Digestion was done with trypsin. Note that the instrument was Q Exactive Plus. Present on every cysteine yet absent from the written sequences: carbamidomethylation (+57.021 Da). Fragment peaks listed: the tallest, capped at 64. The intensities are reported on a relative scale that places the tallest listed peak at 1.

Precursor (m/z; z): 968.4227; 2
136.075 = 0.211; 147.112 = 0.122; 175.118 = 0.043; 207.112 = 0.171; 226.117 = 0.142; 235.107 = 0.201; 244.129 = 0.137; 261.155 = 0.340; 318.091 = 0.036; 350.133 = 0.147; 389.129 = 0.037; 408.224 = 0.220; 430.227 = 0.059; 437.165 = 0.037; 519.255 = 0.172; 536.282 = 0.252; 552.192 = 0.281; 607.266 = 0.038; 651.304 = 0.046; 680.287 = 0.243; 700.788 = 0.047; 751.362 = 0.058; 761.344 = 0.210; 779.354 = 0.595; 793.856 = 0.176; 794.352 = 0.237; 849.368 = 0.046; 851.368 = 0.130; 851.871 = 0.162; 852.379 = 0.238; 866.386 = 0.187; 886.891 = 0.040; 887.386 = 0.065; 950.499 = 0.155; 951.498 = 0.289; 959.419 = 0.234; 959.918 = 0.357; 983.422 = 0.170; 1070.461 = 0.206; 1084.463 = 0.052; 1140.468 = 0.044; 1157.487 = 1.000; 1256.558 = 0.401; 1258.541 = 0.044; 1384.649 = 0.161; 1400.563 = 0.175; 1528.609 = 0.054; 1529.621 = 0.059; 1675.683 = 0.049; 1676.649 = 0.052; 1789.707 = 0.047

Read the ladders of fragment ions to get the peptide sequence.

For precursor m/z 968.4227 and charge 2+: neutral mass 1934.831 Da.

y series, read from the C-terminus, beginning at water plus a proton (19.018):
y1 147.112: +128.094 = K
y2 261.155: +114.043 = N
y3 408.224: +147.069 = F
y4 536.282: +128.058 = Q
y5 651.304: +115.022 = D
y7 852.379: +201.075 = a gap that may be N + S (this step gives no order)
y8 983.422: +131.043 = M
y9 1070.461: +87.039 = S
y10 1157.487: +87.026 = S
y11 1256.558: +99.071 = V
y12 1384.649: +128.091 = K
How far from the last y ion to MH+? 551.19 = a gap (residues unknown)

Take a proton (1.007) as the start and read the b series from the N-terminus:
b2 235.107: +234.100 = a gap that may be A + Y, or F + S, or H + P (this step gives no order)
b3 350.133: +115.026 = D
b4 437.165: +87.032 = S
b5 552.192: +115.027 = D
b6 680.287: +128.095 = K
b7 779.354: +99.067 = V
b8 866.386: +87.032 = S
b10 1084.463: +218.077 = a gap that may be A + M(+15.99), or M + S (this step gives no order)
b ion 1400.563: +316.100 = a gap (residues unknown)
b ion 1528.609: +128.046 = Q
b ion 1675.683: +147.074 = F
Last b -> MH+ - H2O (whole peptide): 242.14 = a gap that may be E + L/I, or K + N (this step gives no order)

The steps fix [234.100 Da]DSDKVSSM[201.075 Da]DQFNK, where a mass stands for residues that they leave open.

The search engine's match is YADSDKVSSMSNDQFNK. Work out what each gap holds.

234.100: YA, 234.100 by calculation
201.075: SN, 201.075 by calculation
Its calculated mass is 1934.832 Da, and the precursor gives 1934.831.

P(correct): 99%
Identified fragments:
m/z 136.075: Imm-Y
m/z 147.112: y1
m/z 207.112: a2
m/z 235.107: b2
m/z 244.129: y2-NH3
m/z 261.155: y2
m/z 318.091: internal-DSD
m/z 350.133: b3
m/z 389.129: internal-ADSD
m/z 408.224: y3
m/z 430.227: internal-SDKV
m/z 437.165: b4
m/z 519.255: y4-NH3
m/z 536.282: y4
m/z 552.192: b5
m/z 651.304: y5
m/z 680.287: b6
m/z 700.788: b13^2
m/z 751.362: a7
m/z 761.344: b7-H2O
m/z 779.354: b7
m/z 793.856: y14^2
m/z 794.352: y14^2 isotope
m/z 849.368: b8-NH3
m/z 851.368: y15^2
m/z 851.871: y15^2 isotope
m/z 852.379: y7
m/z 866.386: b8
m/z 886.891: y16^2
m/z 887.386: y16^2 isotope
m/z 959.419: parent-H2O^2
m/z 959.918: parent-H2O^2 isotope
m/z 983.422: y8
m/z 1070.461: y9
m/z 1084.463: b10
m/z 1140.468: y10-NH3
m/z 1157.487: y10
m/z 1256.558: y11
m/z 1384.649: y12
m/z 1400.563: b13
m/z 1528.609: b14
m/z 1529.621: b14 isotope
m/z 1675.683: b15